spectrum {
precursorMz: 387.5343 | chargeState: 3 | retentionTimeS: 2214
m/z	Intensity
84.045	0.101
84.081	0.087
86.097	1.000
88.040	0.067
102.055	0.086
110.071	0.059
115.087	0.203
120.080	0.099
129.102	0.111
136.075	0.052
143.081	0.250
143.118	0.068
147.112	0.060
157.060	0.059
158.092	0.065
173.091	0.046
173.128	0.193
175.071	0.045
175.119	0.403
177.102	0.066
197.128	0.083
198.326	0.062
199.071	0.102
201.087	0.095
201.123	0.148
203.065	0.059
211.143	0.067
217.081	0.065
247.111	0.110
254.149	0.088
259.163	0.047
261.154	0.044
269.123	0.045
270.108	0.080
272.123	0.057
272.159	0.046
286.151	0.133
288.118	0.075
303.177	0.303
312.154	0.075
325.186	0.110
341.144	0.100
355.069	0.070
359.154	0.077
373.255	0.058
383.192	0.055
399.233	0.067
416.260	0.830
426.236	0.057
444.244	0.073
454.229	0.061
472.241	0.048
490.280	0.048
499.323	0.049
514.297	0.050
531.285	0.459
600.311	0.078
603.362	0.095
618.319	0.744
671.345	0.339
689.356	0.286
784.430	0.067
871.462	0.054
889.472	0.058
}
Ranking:
* AAESLASDLQR	99%
Mods: none
Chemical formula: C47H81N15O19
Monoisotopic mass: 1159.5833 Da
Precursor error: -1.9 ppm
Explained intensity: 80%
Bond coverage: 9 of 10
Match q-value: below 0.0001
Order not fixed by the main ion series: none
Ion assignments:
84.045,imm. E-H2O
86.097,imm. L/I
88.040,imm. D
102.055,imm. E
115.087,a2+
143.081,b2+
158.092,y1-NH3+
173.091,internal-AE-CO
173.128,internal-SL-CO
175.071,internal-SD-CO
175.119,y1+
199.071,internal-ES-H2O
201.087,internal-AE
201.123,internal-SL
203.065,internal-SD
217.081,internal-ES
254.149,internal-SLA-H2O
270.108,internal-AES-H2O
272.123,b3+
272.159,internal-SLA
286.151,y2-NH3+
288.118,internal-AES
303.177,y2+
341.144,b4-H2O+
359.154,b4+
399.233,y3-NH3+
416.260,y3+
444.244,a5+
454.229,b5-H2O+
472.241,b5+
531.285,y4+
600.311,y5-H2O+
618.319,y5+
671.345,y6-H2O+
689.356,y6+
784.430,y7-H2O+
871.462,y8-H2O+
889.472,y8+

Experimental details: Sample organism: Schistosoma mansoni. Conditions of this sample: material: esophageal fragment of adult worm; time: adult, 45 days after mouse infection. Protease used: trypsin. Measurements were performed with Q Exactive HF as the instrument.